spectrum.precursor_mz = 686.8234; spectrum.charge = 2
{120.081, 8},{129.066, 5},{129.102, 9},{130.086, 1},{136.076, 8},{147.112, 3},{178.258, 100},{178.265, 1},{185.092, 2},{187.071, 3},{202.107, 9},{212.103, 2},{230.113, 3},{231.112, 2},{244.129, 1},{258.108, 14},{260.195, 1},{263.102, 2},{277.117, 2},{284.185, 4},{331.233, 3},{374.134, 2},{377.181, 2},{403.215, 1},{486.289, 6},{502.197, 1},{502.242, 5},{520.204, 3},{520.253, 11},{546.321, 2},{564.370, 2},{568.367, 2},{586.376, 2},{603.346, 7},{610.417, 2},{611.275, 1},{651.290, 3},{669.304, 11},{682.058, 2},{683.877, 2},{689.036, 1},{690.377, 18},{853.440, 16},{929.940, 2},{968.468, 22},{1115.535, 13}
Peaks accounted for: 147.112 -> y1 +K, 260.195 -> y2 +I, 331.233 -> y3 +A, 546.321 -> y5 +SQ, 603.346 -> y6 +G, 690.377 -> y7 +S, 853.440 -> y8 +Y, 968.468 -> y9 +D, 1115.535 -> y10 +F, 129.066 -> b2 +AG, 258.108 -> b3 +E, 520.204 -> b5 +FD, 129.102 -> y1-H2O, 130.086 -> y1-NH3, 502.197 -> b5-H2O, 230.113 -> a3, 120.081 -> immonium F, 136.076 -> immonium Y
Top hit: AGEFDYSGSQAIK
Confidence in the match: 99%
Calculated mass: 1371.6307 Da
Mass error: +1.2 ppm
Intensity explained: 42%
Bonds covered: 10 of 12

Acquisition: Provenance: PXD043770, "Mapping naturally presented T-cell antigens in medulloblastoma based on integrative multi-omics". Species: Homo sapiens. Sample conditions: material: brain tumor tissue; clinical group: medulloblastoma; extract: HLA class II immunoprecipitation (Tü39 and L243). No enzymatic digestion preceded the measurement of these peptides. MS instrument: Orbitrap Fusion Lumos | fragmentation: HCD.